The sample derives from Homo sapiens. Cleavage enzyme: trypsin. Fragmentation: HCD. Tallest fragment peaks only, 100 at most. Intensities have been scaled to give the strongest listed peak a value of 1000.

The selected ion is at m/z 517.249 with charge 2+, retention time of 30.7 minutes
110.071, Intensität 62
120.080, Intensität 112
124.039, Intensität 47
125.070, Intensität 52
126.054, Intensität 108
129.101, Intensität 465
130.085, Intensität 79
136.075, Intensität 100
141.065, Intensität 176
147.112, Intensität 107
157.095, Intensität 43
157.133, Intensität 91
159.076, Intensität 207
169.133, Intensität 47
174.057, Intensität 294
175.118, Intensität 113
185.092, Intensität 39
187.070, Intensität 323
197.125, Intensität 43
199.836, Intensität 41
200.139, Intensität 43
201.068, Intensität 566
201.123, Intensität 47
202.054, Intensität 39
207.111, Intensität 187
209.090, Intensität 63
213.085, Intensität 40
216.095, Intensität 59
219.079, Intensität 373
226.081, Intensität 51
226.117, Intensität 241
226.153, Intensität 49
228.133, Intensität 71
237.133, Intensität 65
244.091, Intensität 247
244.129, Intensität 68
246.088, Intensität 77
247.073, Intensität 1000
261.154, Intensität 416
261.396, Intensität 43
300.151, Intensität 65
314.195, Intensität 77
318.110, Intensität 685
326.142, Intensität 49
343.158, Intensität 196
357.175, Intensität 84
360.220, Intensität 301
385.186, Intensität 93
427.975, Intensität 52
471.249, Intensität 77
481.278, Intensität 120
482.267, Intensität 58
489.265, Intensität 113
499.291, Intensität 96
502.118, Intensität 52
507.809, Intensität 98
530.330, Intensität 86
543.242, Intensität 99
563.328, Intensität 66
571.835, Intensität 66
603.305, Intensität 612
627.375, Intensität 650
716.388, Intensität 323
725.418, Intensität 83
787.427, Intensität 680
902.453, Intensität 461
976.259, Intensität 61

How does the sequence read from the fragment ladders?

The precursor's neutral mass is 1032.483 Da, given m/z 517.249 and charge 2+.

y ions: C-terminus first, starting mass water plus a proton (19.018):
y1 147.112: +128.094 = K
y2 261.154: +114.042 = N
y3 360.220: +99.066 = V
y4 489.265: +129.045 = E
y5 603.305: +114.040 = N
y6 716.388: +113.083 = L/I
y7 787.427: +71.039 = A
y8 902.453: +115.026 = possibly D
Intact peptide (MH+) less the final y ion: 131.04 = M

The b ladder begins at 1.007 (a proton) and is read from the N-terminus:
b2 247.073: +246.066 = possibly D + M
b3 318.110: +71.037 = A

Sequence with mass gaps: M[115.026 Da]ALNEVNK. Each L may be isoleucine.

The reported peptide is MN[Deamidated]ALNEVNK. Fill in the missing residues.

Gap 115.026 -> N[Deamidated] (115.027)
Peptide mass: 1032.491 Da (calculated).

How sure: very high, 99%
Fragment annotation:
m/z 129.101: y1-H2O
m/z 130.085: y1-NH3
m/z 147.112: y1
m/z 159.076: internal-N[Deamidated]A-CO
m/z 187.070: internal-N[Deamidated]A
m/z 200.139: internal-LN-CO
m/z 216.095: internal-NE-CO
m/z 219.079: a2
m/z 226.081: internal-NE-H2O
m/z 228.133: internal-LN
m/z 244.091: internal-NE
m/z 244.129: y2-NH3
m/z 247.073: b2
m/z 261.154: y2
m/z 300.151: internal-N[Deamidated]AL
m/z 318.110: b3
m/z 343.158: internal-NEV
m/z 357.175: internal-LNE
m/z 360.220: y3
m/z 471.249: y4-H2O
m/z 489.265: y4
m/z 603.305: y5
m/z 716.388: y6
m/z 787.427: y7
m/z 902.453: y8